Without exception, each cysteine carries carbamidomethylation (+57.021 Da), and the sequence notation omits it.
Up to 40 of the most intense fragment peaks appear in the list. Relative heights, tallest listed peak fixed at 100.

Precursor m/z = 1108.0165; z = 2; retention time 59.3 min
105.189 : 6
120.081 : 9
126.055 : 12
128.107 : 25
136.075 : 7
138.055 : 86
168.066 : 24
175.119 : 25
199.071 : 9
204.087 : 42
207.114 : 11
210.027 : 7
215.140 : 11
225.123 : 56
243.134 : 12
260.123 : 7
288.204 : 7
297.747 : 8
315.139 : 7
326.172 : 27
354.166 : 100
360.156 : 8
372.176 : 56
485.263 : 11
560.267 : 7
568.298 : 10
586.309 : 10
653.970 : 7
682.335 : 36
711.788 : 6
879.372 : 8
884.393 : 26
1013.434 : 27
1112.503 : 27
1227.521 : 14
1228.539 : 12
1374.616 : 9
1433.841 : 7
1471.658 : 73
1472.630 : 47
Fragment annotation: 120.081 Imm-F, 128.107 a1, 175.119 y1, 215.140 a2, 225.123 b2-H2O, 243.134 b2, 260.123 internal TGT, 288.204 y2, 354.166 b3-H2O, 360.156 internal PFD, 372.176 b3, 485.263 b4, 568.298 b5-H2O, 586.309 b5, 682.335 y5, 884.393 y7, 1013.434 y8, 1112.503 y9, 1227.521 y10, 1471.658 y12
Putative peptide: [+42.0106]-ISELTGTPFDVESDSFCLR
Conf.: 99%
Close rivals: -
Monoisotopic mass: 2214.0151 Da
Mass error: +1.5 ppm
Protein's organism: Homo sapiens

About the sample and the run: The sample originates from Homo sapiens. Experimental condition: material: ejaculated spermatozoa. The digestion used trypsin. Fragmentation mode: HCD.